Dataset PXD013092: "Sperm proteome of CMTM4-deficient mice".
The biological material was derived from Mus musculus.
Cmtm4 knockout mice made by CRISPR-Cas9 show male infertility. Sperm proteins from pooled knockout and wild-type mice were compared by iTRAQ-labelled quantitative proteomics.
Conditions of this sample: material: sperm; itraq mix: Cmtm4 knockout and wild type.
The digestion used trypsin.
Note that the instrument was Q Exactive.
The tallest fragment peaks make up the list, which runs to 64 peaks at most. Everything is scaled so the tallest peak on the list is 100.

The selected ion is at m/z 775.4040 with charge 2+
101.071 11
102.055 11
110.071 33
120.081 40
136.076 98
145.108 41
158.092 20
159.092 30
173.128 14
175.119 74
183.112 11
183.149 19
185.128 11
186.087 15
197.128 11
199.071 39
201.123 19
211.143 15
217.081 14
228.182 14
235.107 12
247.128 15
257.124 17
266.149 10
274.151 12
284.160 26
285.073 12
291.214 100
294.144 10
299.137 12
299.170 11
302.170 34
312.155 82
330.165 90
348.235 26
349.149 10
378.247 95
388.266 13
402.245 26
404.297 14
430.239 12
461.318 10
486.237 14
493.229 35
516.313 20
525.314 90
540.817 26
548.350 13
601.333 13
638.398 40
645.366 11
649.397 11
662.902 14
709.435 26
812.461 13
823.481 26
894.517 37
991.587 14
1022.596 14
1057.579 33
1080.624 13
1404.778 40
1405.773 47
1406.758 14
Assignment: [Acetyl]-SSLYYANALFSK[iTRAQ4plex] (99%)
PTMs: acetylation on the N-terminus and an iTRAQ 4-plex tag on K12; Formula: C70[13C]3H108N15[15N]O21; Monoisotopic mass: 1548.7946 Da; Precursor mass error: -0.7 ppm; Share of listed intensity explained: 61%; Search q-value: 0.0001; Protein's organism: Mus musculus; Measured neutral mass: 1548.793 Da
Labelled peaks:
| m/z | ion |
|---|---|
| 291.21 | y1 |
| 378.25 | y2 |
| 525.31 | y3 |
| 638.40 | y4 |
| 709.44 | y5 |
| 823.48 | y6 |
| 894.52 | y7 |
| 1057.58 | y8 |
| 217.08 | b2 |
| 330.17 | b3 |
| 493.23 | b4 |
| 199.07 | b2-H2O |
| 312.16 | b3-H2O |
| 102.06 | a1 |
| 302.17 | a3 |
| 158.09 | internal-AN-CO |
| 173.13 | internal-SL-CO |
| 183.11 | internal-SL-H2O |
| 185.13 | internal-AL |
| 186.09 | internal-AN |
| 201.12 | internal-SL |
| 235.11 | internal-YA |
| 257.12 | internal-ANA |
| 299.17 | internal-NAL |
| 349.15 | internal-YAN |
| 120.08 | immonium F |
| 136.08 | immonium Y |
| 145.11 | tag ion |